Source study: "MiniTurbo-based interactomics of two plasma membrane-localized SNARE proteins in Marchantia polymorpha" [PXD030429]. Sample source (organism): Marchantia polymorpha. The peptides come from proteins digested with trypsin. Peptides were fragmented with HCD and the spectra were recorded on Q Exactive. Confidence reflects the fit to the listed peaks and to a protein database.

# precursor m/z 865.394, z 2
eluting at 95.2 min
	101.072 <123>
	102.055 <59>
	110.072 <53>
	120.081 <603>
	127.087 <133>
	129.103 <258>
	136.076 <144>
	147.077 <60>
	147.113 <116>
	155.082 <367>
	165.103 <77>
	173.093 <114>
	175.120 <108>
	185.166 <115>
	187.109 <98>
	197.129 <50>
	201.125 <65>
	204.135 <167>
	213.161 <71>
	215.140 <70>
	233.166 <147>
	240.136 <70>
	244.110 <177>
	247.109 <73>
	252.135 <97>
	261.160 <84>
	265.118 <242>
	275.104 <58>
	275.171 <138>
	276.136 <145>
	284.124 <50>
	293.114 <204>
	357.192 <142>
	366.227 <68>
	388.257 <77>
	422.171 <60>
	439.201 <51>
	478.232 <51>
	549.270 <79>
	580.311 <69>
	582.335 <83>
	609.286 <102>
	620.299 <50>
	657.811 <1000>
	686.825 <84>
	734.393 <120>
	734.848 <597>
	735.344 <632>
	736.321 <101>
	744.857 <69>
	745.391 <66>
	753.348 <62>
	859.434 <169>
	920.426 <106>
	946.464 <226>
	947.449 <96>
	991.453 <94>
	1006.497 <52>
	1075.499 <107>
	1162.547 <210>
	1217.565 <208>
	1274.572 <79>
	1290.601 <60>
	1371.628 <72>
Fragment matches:
imm. F 120.081
y1-H2O 129.103
a2 265.118
y11 1162.547
b2 293.114
y2 204.135
imm. Y 136.076
y3 275.171
imm. Q 101.072
y1 147.113
y10 1075.499
y2-NH3 187.109
y6 582.335
y4 388.257
y7 745.391
y12 1290.601
b3-H2O 422.171
a1 102.055
b2-H2O 275.104
imm. H 110.072
Best match: EYFQSSQDYGHLAGK (99%)
Modified residues: none
Monoisotopic mass: 1728.7744 Da
Matched intensity: 31%
Bond coverage: 10 of 14
Neutral mass: 1728.773 Da